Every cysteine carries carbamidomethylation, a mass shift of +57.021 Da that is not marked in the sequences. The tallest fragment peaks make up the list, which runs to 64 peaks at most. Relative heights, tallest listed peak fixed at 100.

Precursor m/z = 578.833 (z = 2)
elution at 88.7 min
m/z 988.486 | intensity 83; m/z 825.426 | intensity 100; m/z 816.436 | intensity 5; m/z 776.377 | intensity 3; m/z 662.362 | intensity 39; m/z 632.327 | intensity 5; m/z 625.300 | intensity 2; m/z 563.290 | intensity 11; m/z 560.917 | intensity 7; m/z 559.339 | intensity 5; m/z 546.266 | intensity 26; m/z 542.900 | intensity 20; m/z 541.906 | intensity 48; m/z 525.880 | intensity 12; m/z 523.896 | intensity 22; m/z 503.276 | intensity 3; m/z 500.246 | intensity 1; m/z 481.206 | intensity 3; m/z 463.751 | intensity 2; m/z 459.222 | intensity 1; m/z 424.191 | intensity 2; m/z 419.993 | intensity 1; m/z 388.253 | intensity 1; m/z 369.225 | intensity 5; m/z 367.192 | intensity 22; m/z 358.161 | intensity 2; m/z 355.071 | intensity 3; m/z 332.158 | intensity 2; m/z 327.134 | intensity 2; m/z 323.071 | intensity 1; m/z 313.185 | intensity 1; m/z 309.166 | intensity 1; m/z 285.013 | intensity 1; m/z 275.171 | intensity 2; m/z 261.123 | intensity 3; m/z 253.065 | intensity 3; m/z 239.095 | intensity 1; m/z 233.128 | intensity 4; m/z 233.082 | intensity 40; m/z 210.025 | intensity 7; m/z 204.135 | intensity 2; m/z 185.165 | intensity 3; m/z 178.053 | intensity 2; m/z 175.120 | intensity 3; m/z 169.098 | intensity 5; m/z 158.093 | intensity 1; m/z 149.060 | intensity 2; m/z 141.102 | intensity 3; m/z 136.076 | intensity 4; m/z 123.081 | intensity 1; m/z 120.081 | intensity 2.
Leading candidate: LVQALEDLAGK [0.90]
PTMs: none
Molecular formula: C51H89N13O17
Share of listed intensity explained: 4%
Bonds covered: 6 of 10
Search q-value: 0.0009
Organism: Chlamydomonas reinhardtii
Fragment annotation:
y2 204.135
y3 275.171
y4 388.253
y5 503.276
y6 632.327
y8 816.436
y9-H2O++ 463.751
a2 185.165

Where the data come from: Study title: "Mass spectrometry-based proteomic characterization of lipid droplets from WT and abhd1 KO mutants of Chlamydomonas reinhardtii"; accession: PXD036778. The origin of the sample is Chlamydomonas reinhardtii. Sample details: material: isolated lipid droplets; treatment: nitrogen starvation; genotype: abhd1-2 knockout. Proteolysis was carried out with trypsin. The spectra were recorded on Q Exactive HF.